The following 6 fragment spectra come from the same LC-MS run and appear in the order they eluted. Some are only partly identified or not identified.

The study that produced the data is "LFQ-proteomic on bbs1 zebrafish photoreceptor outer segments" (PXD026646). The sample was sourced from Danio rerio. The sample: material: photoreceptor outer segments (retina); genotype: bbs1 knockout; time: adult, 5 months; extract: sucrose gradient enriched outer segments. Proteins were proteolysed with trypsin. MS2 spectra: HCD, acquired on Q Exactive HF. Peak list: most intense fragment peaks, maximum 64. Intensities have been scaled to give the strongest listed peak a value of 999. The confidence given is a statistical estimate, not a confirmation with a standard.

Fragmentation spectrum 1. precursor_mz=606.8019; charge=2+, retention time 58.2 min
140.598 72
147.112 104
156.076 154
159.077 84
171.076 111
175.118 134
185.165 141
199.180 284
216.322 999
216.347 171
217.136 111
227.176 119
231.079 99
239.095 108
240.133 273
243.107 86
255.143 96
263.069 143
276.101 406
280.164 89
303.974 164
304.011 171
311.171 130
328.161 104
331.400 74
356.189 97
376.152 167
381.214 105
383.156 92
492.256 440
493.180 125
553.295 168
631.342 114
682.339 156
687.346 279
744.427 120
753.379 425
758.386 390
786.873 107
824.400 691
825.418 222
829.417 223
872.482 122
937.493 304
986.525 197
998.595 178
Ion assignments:
mz,ion
147.112,y1
276.101,b3
381.214,y3
553.295,y5
682.339,y6
753.379,y7
824.400,y8
937.493,y9
Best match: SGMLAAETAFSK (near certain)
Bond coverage: 7 of 11 | Taxon: Danio rerio | Order not shown by the fragments: S1-M3, T8-A9, F10-S11

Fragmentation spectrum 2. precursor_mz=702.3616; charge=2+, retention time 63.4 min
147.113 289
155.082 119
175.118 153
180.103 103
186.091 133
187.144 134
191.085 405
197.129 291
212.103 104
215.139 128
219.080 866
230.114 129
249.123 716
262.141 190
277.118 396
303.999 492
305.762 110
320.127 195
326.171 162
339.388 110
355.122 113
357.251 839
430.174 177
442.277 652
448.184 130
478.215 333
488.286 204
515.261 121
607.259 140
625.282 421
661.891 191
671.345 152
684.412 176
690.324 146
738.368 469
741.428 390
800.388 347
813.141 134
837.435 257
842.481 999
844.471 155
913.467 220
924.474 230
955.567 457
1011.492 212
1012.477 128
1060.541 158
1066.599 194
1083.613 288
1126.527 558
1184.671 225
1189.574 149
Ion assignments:
mz,ion
175.118,y1
187.144,a2
197.129,b2-18
215.139,b2
326.171,b3-18
442.277,y4
671.345,y6
800.388,y7
913.467,y8
1060.541,y9
1189.574,y10
Best match: LTEFLENDPAVR (near certain)
Bond coverage: 7 of 11 | Taxon: Danio rerio | Order not shown by the fragments: L1-T2, N7-D8, P9-V11

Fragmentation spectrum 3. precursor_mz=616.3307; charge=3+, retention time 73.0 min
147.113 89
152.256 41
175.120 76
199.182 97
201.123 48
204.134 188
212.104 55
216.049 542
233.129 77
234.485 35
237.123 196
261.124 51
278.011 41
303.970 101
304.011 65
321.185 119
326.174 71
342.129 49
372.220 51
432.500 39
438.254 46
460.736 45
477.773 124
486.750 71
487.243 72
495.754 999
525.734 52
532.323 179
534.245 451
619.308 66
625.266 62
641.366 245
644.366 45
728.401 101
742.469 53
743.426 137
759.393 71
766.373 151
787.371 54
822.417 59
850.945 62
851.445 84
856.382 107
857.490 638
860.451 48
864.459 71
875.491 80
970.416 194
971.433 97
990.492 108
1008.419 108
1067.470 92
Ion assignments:
mz,ion
147.113,y1
204.134,y2
477.773,b8(2+)
486.750,y8-18(2+)
487.243,y8-17(2+)
495.754,y8(2+)
532.323,b4
742.469,b6
787.371,internal PFREEQ
822.417,b13(2+)
850.945,b14(2+)
851.445,b14(2+) 13C
857.490,b7
990.492,y8
Best match: RYVIPLDPFREEQGK (very likely)
Bond coverage: 6 of 14 | Taxon: Danio rerio | Order not shown by the fragments: R1-I4, P5-L6, F9-Q13

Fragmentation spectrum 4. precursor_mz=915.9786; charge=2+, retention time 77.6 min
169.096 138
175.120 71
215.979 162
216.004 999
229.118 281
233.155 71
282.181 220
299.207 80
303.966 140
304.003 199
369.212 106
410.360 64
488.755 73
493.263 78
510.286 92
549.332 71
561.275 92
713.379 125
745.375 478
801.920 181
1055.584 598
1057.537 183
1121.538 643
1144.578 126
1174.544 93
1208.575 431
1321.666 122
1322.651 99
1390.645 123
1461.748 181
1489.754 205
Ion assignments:
mz,ion
175.120,y1
229.118,b2
282.181,internal LPA
369.212,internal PALS
510.286,b5
561.275,y10(2+)
713.379,y14-64(2+)
745.375,y14(2+)
801.920,y15(2+)
1121.538,y10
1144.578,y11-64
1208.575,y11
1321.666,y12
1489.754,y14
Best match: VELPALSPTMQM[Oxidation]GTIAR (toss-up) / VELPALSPTM[Oxidation]QMGTIAR (toss-up)
The fragments leave the site open.
Taxon: Danio rerio

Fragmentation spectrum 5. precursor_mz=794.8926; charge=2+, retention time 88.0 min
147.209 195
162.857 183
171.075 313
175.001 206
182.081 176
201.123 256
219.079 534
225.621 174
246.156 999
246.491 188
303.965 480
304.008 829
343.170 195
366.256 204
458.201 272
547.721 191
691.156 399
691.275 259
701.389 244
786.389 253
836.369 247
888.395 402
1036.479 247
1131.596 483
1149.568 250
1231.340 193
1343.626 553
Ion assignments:
mz,ion
246.156,y2
343.170,b3
458.201,b4
701.389,y6
786.389,precursor-17(2+)
888.395,b8
1131.596,y10
1343.626,b12
Best match: ARDDMIADLLNDAR (very likely)
Bond coverage: 4 of 13 | Taxon: Danio rerio | Order not shown by the fragments: A1-D3, M5-D8, L9-D12, A13-R14

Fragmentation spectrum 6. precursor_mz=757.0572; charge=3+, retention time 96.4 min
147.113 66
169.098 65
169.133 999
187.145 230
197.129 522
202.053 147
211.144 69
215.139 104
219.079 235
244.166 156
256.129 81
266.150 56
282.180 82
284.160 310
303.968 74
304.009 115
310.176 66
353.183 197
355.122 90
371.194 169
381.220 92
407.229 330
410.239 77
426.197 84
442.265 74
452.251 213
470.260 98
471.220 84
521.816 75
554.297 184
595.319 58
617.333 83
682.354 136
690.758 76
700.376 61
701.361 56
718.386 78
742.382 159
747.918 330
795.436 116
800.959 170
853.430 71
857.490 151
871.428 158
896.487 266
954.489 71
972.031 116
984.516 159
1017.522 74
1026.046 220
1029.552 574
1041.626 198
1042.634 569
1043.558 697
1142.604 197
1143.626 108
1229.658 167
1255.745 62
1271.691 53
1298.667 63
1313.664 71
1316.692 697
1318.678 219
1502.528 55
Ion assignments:
mz,ion
147.113,y1
219.079,b2
244.166,y2
381.220,y3
595.319,y5
742.382,y6
853.430,y7-18
871.428,y7
984.516,y8
1017.522,y18-17(2+)
1026.046,y18(2+)
1313.664,y11
Best match: AM[Oxidation]PALQTQVDTLLEFDVHPK (very likely)
Bond coverage: 9 of 19 | Order not shown by the fragments: A1-M2, P3-V9, D10-L12, D16-V17